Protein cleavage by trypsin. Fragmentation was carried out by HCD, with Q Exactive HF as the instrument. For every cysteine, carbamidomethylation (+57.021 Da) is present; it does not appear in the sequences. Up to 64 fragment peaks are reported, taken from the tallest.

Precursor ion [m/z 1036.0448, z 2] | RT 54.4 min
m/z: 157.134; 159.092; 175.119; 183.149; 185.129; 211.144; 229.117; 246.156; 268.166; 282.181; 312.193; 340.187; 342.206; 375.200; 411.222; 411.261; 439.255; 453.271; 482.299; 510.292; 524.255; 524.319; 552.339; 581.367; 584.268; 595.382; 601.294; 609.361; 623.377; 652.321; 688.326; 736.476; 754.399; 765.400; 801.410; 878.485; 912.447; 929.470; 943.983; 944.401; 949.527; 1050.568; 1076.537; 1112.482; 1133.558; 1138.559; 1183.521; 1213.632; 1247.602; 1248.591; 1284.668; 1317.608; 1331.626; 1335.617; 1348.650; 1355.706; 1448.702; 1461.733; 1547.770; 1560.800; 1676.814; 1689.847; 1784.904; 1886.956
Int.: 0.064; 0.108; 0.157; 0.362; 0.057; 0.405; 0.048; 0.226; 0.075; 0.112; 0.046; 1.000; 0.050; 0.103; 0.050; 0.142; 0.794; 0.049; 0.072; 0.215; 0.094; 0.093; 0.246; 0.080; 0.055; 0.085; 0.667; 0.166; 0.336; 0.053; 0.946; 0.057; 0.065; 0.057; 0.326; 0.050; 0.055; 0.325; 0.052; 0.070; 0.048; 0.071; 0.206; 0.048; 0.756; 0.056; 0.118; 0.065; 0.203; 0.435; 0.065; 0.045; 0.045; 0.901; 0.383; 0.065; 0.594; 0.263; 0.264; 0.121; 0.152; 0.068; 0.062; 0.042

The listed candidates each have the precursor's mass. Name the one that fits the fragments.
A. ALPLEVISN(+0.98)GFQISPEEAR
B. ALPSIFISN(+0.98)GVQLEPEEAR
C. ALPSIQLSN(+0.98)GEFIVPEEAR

Answer: A (ALPLEVISN(+0.98)GFQISPEEAR).

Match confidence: 0.95
Ion assignments:
m/z 157.134: a2
m/z 175.119: y1
m/z 183.149: int(LP-CO)
m/z 185.129: b2
m/z 211.144: int(LP)
m/z 229.117: int(EV)
m/z 246.156: y2
m/z 282.181: b3
m/z 340.187: int(PLE)
m/z 375.200: y3
m/z 439.255: int(PLEV)
m/z 453.271: int(LPLE)
m/z 552.339: int(PLEVI)
m/z 584.268: y5-NH3
m/z 595.382: a6
m/z 601.294: y5
m/z 623.377: b6
m/z 688.326: y6
m/z 801.410: y7
m/z 912.447: y8-NH3
m/z 929.470: y8
m/z 943.983: y17^2
m/z 1076.537: y9
m/z 1133.558: y10
m/z 1248.591: y11
m/z 1317.608: y12-H2O
m/z 1335.617: y12
m/z 1448.702: y13
m/z 1547.770: y14
m/z 1676.814: y15
m/z 1886.956: y17